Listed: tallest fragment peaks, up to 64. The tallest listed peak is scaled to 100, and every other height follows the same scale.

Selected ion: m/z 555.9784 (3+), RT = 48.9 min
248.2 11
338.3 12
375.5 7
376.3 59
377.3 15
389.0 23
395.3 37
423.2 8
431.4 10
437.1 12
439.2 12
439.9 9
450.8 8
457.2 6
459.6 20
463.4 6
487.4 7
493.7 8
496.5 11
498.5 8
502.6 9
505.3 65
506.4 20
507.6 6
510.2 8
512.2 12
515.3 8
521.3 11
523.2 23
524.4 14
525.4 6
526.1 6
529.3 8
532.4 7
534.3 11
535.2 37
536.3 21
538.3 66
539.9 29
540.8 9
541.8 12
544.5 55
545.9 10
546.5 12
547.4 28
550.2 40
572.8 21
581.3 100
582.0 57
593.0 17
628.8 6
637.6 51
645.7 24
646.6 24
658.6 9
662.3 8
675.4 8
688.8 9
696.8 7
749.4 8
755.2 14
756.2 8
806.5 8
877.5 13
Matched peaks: 376.3 y1+ +K[TMT6plex]; 505.3 y2+ +E; 675.4 y3+ +K[Acetyl]; 338.3 y3++; 459.6 y6++ +GAN; 515.3 b3+ +[TMT6plex]-VGE; 662.3 b4+ +F; 749.4 b5+ +S; 806.5 b6+ +G; 877.5 b7+ +A; 439.2 b7++; 496.5 b8++ +N; 581.3 b9++ +K[Acetyl]; 645.7 b10++ +E; 550.2 precursor-H2O+++; 377.3 y1+ isotope; 506.4 y2+ isotope
Best hit: [TMT6plex]-VGEFSGANK[Acetyl]EK[TMT6plex]
Chance of being right: 0.99
Other candidates: none
Modifications: a TMT 6/10/11-plex tag on the N-terminus, acetylation on K9 and a TMT 6/10/11-plex tag on K11 | Error: -0.3 ppm | Matched intensity: 35% | Protein: Thioredoxin (TXN, P10599) | Measured neutral mass: 1664.913 Da | Order not shown by the fragments: V1-E3

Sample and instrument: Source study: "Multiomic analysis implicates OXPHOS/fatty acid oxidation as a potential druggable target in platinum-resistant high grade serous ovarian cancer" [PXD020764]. Source species: Homo sapiens. The sample: material: cells; health: high grade serous ovarian cancer; extract: acetyl-lysine peptide enrichment (acetylome); multiplexed conditions: cell line pairs (platinum-sensitive and resistant), carboplatin 8 h, 24 h or vehicle, plus bridge channel. enzyme=trypsin. Instrument: Orbitrap Fusion, CID. Fragment m/z values are accurate only to about 0.5.